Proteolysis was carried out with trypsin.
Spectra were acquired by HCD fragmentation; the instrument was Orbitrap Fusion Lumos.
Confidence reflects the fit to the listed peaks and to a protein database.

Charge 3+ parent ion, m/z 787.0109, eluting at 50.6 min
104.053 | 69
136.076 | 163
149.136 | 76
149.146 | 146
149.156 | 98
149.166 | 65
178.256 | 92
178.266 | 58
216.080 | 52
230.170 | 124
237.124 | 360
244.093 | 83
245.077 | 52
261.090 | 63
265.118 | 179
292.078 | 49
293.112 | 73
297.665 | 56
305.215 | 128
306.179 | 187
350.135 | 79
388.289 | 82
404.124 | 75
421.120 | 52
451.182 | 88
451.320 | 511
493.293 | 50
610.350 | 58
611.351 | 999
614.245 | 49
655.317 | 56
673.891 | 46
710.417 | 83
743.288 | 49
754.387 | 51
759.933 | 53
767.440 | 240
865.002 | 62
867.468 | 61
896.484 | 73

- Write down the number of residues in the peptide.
  A total of 17 residues.

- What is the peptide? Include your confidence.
  TYADYESVNEC(+57.02)MEGVC(+57.02)K(+304.21)
P(correct): 99%

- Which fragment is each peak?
  immonium M = 104.053; immonium Y = 136.076; a2 = 237.124; int. NE = 244.093; int. ME = 261.090; b2 = 265.118; int. C(+57.02)M = 292.078; int. YE = 293.112; y2-NH3++ = 297.665; cleaved tag = 305.215; y2++ = 306.179; int. YAD = 350.135; int. NEC(+57.02) = 404.124; int. EC(+57.02)M = 421.120; b4 = 451.182; y1 = 451.320; y2 = 611.351; b5 = 614.245; y3 = 710.417; b6 = 743.288; y4 = 767.440; y5 = 896.484

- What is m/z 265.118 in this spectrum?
  The peak at m/z 265.118 belongs to b2, i.e. the first 2 residues (TY), charge 1+.